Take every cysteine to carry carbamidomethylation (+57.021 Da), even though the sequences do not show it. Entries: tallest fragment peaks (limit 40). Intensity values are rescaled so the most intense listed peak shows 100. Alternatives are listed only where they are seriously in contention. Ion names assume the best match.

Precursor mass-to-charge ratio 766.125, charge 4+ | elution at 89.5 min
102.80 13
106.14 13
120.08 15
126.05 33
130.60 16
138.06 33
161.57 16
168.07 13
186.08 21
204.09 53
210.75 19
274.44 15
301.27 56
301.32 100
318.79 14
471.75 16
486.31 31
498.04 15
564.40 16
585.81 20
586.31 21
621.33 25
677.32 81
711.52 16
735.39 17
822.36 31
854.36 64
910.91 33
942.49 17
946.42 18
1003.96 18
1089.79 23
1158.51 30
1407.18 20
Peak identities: 120.08: imm F; 471.75: b(8)²⁺; 585.81: b(10)²⁺; 586.31: b(10)²⁺ iso1; 621.33: b(11)²⁺; 677.32: y(7); 854.36: y(17)²⁺; 910.91: y(18)²⁺; 942.49: b(8); 946.42: y(19)²⁺; 1003.96: y(20)²⁺; 1158.51: y(12); 1407.18: b(27)-NH3²⁺
Ranking:
  KHEFLTSVLDALSTDM[Oxidation]VHAASDPSSSSGR	90%
Mods: oxidation on M16
Formula: C128H205N37O48S
Monoisotopic mass: 3060.4458 Da
Intensity explained: 40%
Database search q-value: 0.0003
From protein: SPARC-related modular calcium-binding protein 2 (SMOC2, Q9H3U7)
Species: Homo sapiens
Measured neutral mass: 3060.471 Da
Residues whose order the peaks leave open: K1-V8, S13-V17, H18-D22, P23-R29

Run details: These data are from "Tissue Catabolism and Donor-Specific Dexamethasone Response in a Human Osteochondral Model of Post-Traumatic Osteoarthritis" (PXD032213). The sample was sourced from Homo sapiens. Sample conditions: material: articular cartilage; clinical group: normal (Collins grade 0-1); treatment: no treatment; time: 21 days culture; medium: low-glucose phenol red-free DMEM. The digestion used trypsin. Acquisition details: instrument Q Exactive HF-X, fragmentation HCD.